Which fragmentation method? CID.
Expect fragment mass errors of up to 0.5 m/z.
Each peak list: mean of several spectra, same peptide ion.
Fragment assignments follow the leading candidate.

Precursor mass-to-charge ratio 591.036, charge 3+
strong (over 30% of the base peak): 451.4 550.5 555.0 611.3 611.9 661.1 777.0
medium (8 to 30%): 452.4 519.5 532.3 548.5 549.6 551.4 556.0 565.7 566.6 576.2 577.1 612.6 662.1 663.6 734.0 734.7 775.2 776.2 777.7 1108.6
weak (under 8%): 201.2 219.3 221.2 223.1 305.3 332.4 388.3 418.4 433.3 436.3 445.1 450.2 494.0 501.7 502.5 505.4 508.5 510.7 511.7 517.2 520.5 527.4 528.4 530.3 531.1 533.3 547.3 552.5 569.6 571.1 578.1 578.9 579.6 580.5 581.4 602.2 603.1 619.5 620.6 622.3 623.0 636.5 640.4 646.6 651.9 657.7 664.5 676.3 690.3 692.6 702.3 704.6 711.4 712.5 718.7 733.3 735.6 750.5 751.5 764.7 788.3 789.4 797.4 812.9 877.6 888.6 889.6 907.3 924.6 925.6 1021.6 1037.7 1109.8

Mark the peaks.
451.4  y1
550.5  y2
663.6  y3
734.7  y4
577.1  y8++
532.3  b2
619.5  b3
924.6  b6
1037.7  b7
519.5  b7++
1108.6  b8
555.0  b8++
611.3  b9++
661.1  b10++
452.4  y1 iso1
533.3  b2 iso1
551.4  y2 iso1
664.5  y3 iso1
735.6  y4 iso1
925.6  b6 iso1
1109.8  b8 iso1

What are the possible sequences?
[iTRAQ8plex]-QVSTFGLALVK[iTRAQ8plex], 99%

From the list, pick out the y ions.
y1, y2, y3, y4 and y8.